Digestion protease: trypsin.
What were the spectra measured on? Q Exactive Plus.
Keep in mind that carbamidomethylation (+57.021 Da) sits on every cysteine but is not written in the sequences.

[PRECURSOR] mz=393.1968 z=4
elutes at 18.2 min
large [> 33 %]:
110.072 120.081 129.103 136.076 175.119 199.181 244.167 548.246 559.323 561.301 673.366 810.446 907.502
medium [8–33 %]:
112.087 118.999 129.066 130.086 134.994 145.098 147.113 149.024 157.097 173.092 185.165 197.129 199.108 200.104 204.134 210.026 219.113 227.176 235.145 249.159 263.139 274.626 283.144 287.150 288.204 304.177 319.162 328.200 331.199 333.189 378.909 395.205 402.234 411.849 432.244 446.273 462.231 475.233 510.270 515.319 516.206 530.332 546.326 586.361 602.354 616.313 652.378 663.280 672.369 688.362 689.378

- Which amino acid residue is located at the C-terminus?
  K, lysine.

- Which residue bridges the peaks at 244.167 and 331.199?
  The separation is 87.032, consistent with serine (S) at residue mass 87.032.

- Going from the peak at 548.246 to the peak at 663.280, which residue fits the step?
  The gap is 115.034, which matches aspartate (D), residue mass 115.027.

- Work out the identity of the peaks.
  m/z 147.113: y1
m/z 244.167: y2
m/z 331.199: y3
m/z 402.234: y4
m/z 515.319: y5
m/z 652.378: y6
m/z 810.446: y8
m/z 907.502: y9
m/z 304.177: b2
m/z 548.246: b4
m/z 274.626: b4^2
m/z 663.280: b5
m/z 129.103: y1-H2O
m/z 130.086: y1-NH3
m/z 157.097: y3-H2O^2
m/z 249.159: y5-H2O^2
m/z 287.150: b2-NH3
m/z 516.206: int(REDD)
m/z 110.072: H immonium
m/z 112.087: R-NH3 immonium
m/z 120.081: F immonium

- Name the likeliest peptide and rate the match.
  {"FREDDPSAHLASPK": "99%"}

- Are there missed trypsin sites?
  Yes: after R2 (1 in all).

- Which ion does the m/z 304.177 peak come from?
  That's b2 at m/z 304.177, in other words the first 2 residues (FR), charge 1+.

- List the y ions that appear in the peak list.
  y1, y2, y3, y4, y5, y6, y8 and y9.